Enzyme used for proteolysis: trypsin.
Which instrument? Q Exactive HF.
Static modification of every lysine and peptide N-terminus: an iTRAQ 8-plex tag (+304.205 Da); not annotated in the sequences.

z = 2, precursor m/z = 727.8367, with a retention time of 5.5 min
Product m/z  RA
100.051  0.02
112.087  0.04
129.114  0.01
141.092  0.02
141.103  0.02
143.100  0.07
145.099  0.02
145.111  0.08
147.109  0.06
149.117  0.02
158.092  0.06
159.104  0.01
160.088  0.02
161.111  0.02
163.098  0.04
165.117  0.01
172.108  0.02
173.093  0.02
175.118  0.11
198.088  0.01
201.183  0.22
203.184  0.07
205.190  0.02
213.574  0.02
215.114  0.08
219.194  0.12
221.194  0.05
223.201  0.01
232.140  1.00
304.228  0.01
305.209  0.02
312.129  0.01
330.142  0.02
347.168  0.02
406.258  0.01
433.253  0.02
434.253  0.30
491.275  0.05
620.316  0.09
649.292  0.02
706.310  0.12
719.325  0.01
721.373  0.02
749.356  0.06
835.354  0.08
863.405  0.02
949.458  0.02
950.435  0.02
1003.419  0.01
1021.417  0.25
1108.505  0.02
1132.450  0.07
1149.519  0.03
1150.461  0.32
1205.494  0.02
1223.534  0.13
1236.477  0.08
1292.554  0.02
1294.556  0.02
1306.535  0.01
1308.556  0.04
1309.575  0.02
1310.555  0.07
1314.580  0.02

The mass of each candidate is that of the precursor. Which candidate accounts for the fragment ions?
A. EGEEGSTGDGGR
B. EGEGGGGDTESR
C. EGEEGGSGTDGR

EGEEGGSGTDGR, option C.

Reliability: 99%
Fragment annotation: 175.118 -> y1, 232.140 -> y2, 347.168 -> y3, 649.292 -> y7, 706.310 -> y8, 835.354 -> y9, 1021.417 -> y11, 434.253 -> b1, 491.275 -> b2, 620.316 -> b3, 749.356 -> b4, 863.405 -> b6, 950.435 -> b7, 1108.505 -> b9, 1223.534 -> b10, 158.092 -> y1-NH3, 215.114 -> y2-NH3, 330.142 -> y3-NH3, 1003.419 -> y11-H2O, 406.258 -> a1, 719.325 -> parent-NH3++, 112.087 -> imm(R-NH3), 129.114 -> imm(R)